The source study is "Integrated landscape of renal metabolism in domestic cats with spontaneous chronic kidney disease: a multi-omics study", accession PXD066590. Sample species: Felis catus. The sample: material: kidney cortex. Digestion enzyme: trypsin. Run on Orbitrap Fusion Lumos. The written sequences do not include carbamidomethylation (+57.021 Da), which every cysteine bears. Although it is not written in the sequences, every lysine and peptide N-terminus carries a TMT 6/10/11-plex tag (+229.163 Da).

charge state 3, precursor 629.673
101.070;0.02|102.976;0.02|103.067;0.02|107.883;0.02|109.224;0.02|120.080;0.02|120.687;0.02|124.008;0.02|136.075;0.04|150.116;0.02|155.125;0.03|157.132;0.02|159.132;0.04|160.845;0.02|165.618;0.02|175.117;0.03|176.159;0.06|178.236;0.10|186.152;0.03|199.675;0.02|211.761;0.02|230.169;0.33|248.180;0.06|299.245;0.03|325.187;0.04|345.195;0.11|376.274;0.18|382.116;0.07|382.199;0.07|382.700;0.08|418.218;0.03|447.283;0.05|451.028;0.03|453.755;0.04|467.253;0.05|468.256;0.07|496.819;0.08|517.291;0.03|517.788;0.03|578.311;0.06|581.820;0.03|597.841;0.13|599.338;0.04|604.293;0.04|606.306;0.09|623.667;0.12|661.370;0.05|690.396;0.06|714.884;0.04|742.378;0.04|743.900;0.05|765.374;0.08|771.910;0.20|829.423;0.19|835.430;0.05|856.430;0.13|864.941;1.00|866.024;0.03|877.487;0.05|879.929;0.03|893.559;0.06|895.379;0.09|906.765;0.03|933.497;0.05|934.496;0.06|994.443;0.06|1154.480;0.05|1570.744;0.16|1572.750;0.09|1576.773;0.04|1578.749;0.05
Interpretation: DGGFCEVCKK
Reliability: 0.99
Modified residues: only the fixed ones; Chemical formula: C73[13C]12H138N17[15N]3O23S2; Cleavages seen: 7 of 9; Protein: Prosaposin (PSAP, A0ABI7YHN0); Observed mass: 1885.997 Da
Identified fragments: 230.169 -> intact tag, 771.910 -> y9²⁺, 376.274 -> y1, 623.667 -> precursor-H2O³⁺, 345.195 -> b1, 895.379 -> b6, 606.306 -> b4, 496.819 -> y4²⁺, 994.443 -> b7, 893.559 -> y3, 578.311 -> a4, 447.283 -> y3²⁺, 1154.480 -> b8, 714.884 -> y7²⁺, 120.080 -> immonium F